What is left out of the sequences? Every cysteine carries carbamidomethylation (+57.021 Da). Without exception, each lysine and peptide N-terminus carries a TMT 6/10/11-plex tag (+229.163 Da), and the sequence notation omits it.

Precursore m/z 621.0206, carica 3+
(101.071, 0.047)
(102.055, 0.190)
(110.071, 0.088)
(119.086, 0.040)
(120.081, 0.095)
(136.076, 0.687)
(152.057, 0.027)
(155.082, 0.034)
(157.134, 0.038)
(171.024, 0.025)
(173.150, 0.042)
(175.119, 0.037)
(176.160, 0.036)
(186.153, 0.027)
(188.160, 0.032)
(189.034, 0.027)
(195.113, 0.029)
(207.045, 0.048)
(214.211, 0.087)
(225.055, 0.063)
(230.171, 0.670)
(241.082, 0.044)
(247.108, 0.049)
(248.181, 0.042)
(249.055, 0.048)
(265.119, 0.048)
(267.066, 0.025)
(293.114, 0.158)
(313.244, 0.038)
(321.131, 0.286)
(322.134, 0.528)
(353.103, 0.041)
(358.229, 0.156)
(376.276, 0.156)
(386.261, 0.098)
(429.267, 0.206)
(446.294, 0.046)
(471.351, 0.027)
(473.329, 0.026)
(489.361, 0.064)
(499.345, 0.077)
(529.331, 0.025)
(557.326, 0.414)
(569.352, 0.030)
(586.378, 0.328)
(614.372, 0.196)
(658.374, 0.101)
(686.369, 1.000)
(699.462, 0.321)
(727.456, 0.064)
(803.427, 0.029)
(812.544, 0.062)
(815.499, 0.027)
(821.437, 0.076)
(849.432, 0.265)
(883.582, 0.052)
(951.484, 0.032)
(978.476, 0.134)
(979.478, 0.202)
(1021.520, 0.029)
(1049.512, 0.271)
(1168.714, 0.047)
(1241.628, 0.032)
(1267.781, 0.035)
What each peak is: y1 +K = 376.276, y2 +I = 489.361, y3 +N[-17.0265] = 586.378, y4 +L = 699.462, y5 +L = 812.544, y6 +A = 883.582, b1 +Q = 358.229, b2 +A = 429.267, b3 +Q = 557.326, b4 +E = 686.369, b5 +Y = 849.432, b6 +E = 978.476, b7 +A = 1049.512, y2-H2O = 471.351, y3-NH3 = 569.352, a3 = 529.331, a4 = 658.374, a5 = 821.437, a7 = 1021.520, internal EY-CO = 265.119, internal EY = 293.114, imm Q = 101.071, imm E = 102.055, imm Y = 136.076, intact tag = 230.171
Call: QAQEYEALLN[-17.0265]IK (leaning)
Measured neutral mass: 1860.040 Da

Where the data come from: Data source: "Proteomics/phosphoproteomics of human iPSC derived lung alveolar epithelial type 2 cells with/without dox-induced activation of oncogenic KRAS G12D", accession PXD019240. The analysed material came from Homo sapiens. The digest was prepared with trypsin. Measurements were performed with Q Exactive HF-X as the instrument. Charge deconvolution was applied to those fragments whose charge was readable.